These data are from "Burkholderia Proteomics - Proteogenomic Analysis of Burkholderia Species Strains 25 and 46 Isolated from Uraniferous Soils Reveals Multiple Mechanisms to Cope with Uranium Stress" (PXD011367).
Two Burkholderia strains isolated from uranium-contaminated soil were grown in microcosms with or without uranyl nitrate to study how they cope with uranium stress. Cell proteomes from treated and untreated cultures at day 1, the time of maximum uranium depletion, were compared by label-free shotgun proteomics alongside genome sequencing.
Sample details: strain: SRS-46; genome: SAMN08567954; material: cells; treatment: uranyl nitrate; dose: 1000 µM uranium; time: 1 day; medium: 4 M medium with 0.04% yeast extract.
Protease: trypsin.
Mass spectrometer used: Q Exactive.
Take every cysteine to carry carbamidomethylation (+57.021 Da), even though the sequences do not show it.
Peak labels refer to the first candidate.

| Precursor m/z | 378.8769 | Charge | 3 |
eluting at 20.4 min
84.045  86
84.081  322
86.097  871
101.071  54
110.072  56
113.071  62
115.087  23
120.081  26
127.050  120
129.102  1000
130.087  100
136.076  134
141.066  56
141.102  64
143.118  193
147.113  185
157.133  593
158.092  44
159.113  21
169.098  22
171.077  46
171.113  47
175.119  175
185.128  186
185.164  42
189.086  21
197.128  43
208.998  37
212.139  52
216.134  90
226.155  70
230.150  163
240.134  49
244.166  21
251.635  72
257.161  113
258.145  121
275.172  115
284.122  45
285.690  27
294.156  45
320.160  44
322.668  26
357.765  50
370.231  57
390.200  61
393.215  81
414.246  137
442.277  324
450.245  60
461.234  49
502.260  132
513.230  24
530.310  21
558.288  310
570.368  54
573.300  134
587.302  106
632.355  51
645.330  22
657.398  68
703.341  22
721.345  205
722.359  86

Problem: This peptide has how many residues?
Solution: A total of 10 residues.

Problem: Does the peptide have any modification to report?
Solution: None.

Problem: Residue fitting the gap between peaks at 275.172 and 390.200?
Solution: The spacing comes out at 115.028. That corresponds to aspartate (D), residue mass 115.027.

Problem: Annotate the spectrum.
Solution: 147.113 [y1 +K], 275.172 [y2 +Q], 390.200 [y3 +D], 461.234 [y4 +A], 558.288 [y5 +P], 721.345 [y6 +Y], 185.128 [b2 +AL], 129.102 [y1-18], 130.087 [y1-17], 257.161 [y2-18], 258.145 [y2-17], 703.341 [y6-18], 157.133 [a2], 284.122 [PAD internal], 393.215 [TKY internal], 84.045 [imm Q-17], 84.081 [imm K-17], 86.097 [imm L/I], 101.071 [imm Q], 136.076 [imm Y]

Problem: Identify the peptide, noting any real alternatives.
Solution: ALTKYPADQK
Match probability: 99%
Lower-ranked matches: none close

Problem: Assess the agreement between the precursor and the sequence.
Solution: The m/z should be 378.8766 in theory, so the error is +0.7 ppm.

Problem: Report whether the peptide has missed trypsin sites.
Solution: 1, namely after K4.